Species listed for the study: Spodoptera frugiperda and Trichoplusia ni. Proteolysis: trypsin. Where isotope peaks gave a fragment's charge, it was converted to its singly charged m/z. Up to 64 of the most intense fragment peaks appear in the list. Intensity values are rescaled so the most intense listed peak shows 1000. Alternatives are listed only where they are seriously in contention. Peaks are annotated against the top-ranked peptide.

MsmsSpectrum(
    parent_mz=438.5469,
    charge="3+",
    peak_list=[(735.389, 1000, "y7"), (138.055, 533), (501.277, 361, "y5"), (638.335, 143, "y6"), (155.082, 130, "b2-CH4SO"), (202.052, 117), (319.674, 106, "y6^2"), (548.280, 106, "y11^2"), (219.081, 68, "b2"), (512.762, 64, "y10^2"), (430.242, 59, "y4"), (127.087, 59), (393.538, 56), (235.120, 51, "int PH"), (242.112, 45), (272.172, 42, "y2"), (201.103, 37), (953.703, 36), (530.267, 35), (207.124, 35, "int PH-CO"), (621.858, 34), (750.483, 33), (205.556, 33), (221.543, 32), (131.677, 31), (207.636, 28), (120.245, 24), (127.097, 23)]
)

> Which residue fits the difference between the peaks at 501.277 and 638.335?
The observed gap, 137.058, agrees with the residue mass of histidine (H), 137.059.

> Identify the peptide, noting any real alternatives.
1. AM(+15.99)ATSTPHAASPR, 0.99

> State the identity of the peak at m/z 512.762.
m/z 512.762, ion y10^2, the last 10 residues (TSTPHAASPR), charge 2+.

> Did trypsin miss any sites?
None present.